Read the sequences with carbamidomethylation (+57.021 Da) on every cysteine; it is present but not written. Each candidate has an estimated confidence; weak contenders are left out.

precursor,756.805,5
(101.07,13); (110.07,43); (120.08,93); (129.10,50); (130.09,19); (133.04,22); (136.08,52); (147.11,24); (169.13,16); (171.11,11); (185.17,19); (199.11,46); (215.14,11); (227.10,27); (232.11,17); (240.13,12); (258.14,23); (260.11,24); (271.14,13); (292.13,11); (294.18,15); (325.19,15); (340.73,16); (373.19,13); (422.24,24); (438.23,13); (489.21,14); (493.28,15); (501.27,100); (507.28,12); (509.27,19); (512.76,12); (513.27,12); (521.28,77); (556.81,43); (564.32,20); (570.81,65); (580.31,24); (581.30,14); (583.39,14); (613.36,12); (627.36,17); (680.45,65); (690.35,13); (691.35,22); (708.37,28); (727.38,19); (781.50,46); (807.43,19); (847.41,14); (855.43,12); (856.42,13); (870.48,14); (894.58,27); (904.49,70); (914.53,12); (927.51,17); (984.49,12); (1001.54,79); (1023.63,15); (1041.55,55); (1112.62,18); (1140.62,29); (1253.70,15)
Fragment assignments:
y(1) 147.11
y(3) 438.23
y(4) 509.27
y(5) 580.31
y(6) 708.37
y(7) 807.43
y(8) 904.49
y(9) 1001.54
y(9) 2+ 501.27
b(2) 227.10
b(7) 870.48
b(8) 927.51
b(9) 1041.55
b(9) 2+ 521.28
b(10) 1140.62
b(10) 2+ 570.81
b(11) 1253.70
b(11) 2+ 627.36
y(1)-H2O 129.10
y(1)-NH3 130.09
y(2)-NH3 258.14
y(6)-NH3 691.35
y(17)-NH3 2+ 984.49
b(9)-NH3 2+ 512.76
a(2) 199.11
a(10) 1112.62
internal LG 171.11
internal VC-CO 232.11
internal VC 260.11
internal GNV 271.14
internal YQ 292.13
internal PPV 294.18
internal PVQ 325.19
internal LVC 373.19
internal PPVQ 422.24
internal PPVQA 493.28
internal PPVQAA 564.32
immonium Q 101.07
immonium H 110.07
immonium F 120.08
immonium C(cam) 133.04
immonium Y 136.08
b(9)-NH3 2+ 13C 513.27
Rank 1: PENFRLLGNVLVCVLAHHFGKEFTPPVQAAYQK (90%)
PTMs: only the fixed ones
Calculated mass: 3778.9770 Da
Explained intensity: 76%
Backbone bonds with an ion: 14 of 32
Protein: Hemoglobin subunit beta (HBB, P68871)
Organism: Homo sapiens
Order taken from the database: P1-E2, N3-L7, V12-T24, Y31-Q32

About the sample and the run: The biological material was derived from Homo sapiens. Experimental condition: material: peripheral blood mononuclear cells; treatment: inflammatory stimulation; extract: cytoplasmic protein fraction; method: Q Exactive, shotgun LC-MS/MS. Tandem mass spectra were obtained by HCD.